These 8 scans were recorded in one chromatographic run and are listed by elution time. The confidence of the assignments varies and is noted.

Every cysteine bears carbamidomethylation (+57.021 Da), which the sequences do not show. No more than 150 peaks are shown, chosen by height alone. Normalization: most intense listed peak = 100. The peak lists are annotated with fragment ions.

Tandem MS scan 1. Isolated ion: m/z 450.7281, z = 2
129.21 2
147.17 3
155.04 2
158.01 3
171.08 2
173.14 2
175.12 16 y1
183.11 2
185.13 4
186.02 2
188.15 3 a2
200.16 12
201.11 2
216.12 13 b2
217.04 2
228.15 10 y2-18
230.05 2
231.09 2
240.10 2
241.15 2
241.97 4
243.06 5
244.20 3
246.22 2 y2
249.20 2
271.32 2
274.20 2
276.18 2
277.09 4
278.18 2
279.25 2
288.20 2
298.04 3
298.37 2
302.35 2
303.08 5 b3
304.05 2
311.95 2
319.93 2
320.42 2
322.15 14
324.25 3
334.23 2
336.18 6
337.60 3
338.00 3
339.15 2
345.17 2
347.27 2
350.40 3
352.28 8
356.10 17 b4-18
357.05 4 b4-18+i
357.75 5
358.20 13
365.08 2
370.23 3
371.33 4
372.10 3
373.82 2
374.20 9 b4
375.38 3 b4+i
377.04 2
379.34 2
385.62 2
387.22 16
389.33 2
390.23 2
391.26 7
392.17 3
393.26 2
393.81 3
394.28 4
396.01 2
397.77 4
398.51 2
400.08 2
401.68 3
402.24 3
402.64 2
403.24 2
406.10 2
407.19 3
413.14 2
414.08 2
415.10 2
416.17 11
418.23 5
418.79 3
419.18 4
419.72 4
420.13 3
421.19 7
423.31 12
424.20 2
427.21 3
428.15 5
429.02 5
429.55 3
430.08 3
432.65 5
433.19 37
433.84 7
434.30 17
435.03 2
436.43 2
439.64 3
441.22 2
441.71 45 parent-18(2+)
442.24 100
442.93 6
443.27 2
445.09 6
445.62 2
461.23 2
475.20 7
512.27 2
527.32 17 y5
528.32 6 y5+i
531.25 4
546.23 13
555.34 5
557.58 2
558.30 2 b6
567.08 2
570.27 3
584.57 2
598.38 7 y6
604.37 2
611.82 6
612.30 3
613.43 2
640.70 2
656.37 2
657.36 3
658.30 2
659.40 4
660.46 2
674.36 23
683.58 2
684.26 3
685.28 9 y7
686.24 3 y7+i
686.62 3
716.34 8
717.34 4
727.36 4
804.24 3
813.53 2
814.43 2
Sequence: NTSAPSPAR (95%)
Error: -4.9 ppm
Neutral mass: 899.442 Da

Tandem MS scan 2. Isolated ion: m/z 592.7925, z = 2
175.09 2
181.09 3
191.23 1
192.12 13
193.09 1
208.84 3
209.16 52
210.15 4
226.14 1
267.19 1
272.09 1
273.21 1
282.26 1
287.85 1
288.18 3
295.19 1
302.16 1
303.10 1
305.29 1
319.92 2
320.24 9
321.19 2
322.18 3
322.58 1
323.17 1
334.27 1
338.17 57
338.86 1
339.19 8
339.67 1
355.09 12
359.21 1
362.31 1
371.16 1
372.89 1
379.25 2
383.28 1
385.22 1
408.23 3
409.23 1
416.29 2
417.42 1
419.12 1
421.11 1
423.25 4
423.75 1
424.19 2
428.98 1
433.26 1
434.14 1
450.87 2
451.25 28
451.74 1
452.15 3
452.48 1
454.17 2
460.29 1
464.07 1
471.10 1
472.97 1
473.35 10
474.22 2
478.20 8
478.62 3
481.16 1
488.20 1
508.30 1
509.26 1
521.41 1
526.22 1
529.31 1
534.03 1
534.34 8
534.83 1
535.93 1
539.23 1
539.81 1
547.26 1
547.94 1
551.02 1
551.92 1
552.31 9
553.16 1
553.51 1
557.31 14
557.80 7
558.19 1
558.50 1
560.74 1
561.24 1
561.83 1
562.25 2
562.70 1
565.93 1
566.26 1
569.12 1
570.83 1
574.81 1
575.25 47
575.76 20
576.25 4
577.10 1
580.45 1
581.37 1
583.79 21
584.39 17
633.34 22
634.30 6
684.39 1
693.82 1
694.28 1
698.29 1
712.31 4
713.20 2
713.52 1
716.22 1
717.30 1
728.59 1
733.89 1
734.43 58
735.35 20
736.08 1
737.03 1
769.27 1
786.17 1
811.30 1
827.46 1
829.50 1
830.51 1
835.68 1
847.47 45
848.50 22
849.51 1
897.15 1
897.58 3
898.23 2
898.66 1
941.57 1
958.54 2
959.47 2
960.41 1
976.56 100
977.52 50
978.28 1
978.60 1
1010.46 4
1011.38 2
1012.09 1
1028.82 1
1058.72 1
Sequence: none found
Neutral mass: 1183.570 Da

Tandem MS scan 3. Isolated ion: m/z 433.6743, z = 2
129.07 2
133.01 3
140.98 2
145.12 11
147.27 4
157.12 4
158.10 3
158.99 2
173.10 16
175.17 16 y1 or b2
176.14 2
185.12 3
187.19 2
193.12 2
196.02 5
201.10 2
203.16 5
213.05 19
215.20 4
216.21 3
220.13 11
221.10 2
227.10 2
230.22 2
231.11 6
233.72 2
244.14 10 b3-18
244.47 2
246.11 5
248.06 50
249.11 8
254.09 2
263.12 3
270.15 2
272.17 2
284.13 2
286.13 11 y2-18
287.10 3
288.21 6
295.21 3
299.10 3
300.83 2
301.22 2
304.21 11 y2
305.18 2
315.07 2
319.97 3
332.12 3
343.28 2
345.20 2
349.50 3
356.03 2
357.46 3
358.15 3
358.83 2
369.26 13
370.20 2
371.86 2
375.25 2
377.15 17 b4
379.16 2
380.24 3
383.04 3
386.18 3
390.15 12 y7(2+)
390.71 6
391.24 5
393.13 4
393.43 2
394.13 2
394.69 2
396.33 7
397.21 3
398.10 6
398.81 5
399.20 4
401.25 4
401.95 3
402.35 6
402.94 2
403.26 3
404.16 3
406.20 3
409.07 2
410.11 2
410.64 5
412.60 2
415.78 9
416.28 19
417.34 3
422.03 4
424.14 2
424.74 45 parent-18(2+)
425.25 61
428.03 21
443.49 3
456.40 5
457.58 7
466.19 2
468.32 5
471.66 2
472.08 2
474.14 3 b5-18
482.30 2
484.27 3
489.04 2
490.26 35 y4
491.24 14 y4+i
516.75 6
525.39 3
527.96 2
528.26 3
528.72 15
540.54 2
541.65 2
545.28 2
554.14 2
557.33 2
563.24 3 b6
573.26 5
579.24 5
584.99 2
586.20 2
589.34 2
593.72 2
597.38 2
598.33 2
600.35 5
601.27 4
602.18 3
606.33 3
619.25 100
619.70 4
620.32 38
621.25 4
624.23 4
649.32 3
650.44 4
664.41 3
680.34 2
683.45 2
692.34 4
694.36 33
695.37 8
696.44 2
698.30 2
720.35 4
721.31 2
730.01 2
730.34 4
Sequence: SSSDDAER (30%)
Neutral mass: 865.334 Da

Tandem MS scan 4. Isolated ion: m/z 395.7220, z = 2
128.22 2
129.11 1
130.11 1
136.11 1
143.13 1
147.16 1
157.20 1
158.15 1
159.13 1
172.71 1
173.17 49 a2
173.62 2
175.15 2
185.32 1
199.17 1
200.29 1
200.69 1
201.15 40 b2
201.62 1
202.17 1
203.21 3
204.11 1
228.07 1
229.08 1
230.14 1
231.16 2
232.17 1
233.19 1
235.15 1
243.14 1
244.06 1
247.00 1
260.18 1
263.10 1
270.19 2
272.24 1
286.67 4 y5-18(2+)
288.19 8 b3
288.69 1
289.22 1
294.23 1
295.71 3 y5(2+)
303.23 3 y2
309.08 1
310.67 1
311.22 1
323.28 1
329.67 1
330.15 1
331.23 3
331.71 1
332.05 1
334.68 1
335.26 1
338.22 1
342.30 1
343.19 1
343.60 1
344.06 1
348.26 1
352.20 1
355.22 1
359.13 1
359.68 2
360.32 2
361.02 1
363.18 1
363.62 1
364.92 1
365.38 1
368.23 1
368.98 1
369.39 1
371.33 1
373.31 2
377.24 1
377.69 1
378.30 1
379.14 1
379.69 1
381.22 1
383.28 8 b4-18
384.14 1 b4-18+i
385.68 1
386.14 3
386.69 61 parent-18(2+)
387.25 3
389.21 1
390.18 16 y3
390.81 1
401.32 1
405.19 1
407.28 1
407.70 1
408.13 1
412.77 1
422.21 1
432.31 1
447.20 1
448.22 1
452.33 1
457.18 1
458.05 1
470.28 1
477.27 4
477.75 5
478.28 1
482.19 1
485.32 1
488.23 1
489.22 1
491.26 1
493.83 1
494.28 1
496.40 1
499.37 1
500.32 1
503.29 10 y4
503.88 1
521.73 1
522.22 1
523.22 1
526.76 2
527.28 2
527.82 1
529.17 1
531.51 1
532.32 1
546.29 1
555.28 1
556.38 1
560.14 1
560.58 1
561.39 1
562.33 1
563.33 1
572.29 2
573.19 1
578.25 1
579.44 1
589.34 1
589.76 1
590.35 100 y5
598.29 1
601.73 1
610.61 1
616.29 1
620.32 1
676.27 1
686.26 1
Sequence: SLSLSQR (98%)
Error: -6.3 ppm
Neutral mass: 789.429 Da

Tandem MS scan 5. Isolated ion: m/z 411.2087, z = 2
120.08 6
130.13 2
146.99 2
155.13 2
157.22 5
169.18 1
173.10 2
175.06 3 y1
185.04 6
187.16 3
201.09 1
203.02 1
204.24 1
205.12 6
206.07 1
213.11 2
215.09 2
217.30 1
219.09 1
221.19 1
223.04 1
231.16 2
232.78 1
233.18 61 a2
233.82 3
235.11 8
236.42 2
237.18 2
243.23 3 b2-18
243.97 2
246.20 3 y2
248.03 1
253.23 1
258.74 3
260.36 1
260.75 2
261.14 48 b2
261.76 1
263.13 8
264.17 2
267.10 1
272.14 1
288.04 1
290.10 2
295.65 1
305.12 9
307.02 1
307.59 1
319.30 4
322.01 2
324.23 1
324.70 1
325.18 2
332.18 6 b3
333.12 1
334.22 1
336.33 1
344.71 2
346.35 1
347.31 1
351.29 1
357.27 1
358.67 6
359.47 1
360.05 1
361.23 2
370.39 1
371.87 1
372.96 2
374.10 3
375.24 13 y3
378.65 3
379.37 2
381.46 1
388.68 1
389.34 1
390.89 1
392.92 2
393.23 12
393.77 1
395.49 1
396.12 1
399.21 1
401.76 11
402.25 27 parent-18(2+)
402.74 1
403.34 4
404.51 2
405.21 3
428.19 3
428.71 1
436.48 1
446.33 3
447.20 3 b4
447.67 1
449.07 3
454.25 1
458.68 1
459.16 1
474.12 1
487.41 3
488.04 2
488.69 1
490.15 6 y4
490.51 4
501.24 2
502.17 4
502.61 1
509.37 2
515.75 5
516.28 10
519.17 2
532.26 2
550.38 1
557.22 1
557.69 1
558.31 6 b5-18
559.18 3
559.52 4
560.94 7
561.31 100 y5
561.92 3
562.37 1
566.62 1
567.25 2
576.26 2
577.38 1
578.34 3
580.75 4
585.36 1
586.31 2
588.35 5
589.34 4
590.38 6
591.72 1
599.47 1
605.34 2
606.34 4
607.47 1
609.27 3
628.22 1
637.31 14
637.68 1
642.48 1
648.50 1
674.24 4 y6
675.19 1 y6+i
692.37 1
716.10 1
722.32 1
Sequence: FLADEAR (90%)
Error: -6.2 ppm
Neutral mass: 820.403 Da

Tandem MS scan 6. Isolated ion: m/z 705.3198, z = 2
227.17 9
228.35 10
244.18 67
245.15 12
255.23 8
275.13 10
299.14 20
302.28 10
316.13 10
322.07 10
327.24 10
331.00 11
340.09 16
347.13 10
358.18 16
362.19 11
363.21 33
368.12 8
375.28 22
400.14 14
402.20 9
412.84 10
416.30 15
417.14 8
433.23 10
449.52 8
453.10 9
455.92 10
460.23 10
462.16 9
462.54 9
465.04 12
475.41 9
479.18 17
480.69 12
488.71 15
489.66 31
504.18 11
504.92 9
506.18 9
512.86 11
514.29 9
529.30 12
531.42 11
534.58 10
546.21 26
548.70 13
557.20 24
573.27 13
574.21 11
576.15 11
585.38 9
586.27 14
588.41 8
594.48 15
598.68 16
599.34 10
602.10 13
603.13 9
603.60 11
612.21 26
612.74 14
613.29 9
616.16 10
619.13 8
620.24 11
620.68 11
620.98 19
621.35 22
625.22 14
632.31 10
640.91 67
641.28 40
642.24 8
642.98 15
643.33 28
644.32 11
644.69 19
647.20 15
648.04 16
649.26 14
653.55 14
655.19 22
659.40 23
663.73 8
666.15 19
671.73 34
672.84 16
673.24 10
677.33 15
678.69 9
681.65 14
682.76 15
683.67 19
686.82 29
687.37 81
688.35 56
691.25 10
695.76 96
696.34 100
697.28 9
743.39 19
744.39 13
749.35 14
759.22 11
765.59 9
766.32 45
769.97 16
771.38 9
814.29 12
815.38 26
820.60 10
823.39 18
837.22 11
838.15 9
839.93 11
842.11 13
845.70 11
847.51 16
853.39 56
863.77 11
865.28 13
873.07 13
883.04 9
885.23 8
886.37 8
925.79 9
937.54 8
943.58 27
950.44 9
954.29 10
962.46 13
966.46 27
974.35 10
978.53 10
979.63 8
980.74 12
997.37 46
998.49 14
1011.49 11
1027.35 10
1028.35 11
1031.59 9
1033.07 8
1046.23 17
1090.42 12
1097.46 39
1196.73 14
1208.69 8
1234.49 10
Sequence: none found
Neutral mass: 1408.625 Da

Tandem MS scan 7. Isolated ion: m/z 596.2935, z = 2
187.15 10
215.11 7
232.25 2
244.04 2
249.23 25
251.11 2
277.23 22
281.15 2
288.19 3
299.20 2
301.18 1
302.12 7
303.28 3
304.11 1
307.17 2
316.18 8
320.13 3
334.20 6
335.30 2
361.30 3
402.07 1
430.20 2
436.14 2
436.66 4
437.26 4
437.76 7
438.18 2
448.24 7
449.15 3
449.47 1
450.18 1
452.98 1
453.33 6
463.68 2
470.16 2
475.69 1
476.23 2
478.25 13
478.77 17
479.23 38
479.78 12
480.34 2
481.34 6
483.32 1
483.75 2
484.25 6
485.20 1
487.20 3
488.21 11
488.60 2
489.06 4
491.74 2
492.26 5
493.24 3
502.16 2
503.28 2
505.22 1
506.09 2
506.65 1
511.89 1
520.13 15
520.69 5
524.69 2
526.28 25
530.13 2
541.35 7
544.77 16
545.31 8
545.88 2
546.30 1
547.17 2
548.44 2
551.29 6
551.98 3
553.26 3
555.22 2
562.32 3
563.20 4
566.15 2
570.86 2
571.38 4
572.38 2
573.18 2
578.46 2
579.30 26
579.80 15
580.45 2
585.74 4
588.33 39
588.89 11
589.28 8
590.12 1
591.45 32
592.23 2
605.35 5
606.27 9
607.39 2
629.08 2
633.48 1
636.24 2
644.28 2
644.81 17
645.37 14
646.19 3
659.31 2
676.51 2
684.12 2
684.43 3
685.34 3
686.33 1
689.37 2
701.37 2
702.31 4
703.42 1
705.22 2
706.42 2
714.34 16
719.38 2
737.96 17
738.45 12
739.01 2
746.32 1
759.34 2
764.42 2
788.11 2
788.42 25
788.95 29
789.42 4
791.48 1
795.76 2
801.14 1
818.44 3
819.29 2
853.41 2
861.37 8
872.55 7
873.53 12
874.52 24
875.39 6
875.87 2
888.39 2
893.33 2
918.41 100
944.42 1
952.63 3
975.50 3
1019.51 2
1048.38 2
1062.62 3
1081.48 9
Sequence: no reliable match
Neutral mass: 1190.572 Da

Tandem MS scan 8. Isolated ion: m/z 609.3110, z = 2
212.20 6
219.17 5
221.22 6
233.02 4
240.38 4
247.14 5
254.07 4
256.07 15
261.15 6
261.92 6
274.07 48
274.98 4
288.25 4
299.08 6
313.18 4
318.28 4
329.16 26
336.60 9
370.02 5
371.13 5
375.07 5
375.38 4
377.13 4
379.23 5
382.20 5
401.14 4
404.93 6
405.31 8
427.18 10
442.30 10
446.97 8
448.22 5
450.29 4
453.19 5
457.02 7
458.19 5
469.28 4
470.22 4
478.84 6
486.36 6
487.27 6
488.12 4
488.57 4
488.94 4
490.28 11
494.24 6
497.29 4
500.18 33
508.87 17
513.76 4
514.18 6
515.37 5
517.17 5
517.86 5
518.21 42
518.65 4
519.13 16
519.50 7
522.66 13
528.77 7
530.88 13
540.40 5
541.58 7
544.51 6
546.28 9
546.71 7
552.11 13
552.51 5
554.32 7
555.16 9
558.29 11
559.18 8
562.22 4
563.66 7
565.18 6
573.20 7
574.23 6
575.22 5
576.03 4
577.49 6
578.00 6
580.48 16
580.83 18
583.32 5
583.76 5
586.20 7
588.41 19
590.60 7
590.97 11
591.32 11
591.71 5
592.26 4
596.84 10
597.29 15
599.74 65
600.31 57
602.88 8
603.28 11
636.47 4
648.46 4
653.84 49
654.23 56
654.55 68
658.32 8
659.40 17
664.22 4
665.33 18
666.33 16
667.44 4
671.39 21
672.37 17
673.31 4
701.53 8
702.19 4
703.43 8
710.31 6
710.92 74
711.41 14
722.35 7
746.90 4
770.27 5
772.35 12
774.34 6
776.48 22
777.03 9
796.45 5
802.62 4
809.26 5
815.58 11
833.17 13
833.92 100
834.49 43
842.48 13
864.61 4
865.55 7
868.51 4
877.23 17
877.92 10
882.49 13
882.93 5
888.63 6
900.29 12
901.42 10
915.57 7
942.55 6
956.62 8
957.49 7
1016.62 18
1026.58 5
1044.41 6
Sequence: none found
Neutral mass: 1216.607 Da

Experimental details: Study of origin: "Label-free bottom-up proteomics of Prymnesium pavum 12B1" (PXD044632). Sampled organism(s): Prymnesium parvum. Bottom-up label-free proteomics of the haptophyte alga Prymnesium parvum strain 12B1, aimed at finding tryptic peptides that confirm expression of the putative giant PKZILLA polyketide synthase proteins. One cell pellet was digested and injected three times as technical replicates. Experimental condition: strain: 12B1; material: lyophilized cell pellet; extract: tryptic peptides (urea/SDS lysate). Protease used: trypsin. Run on Orbitrap Fusion, fragmented with CID. Fragment tolerance: 0.5 m/z.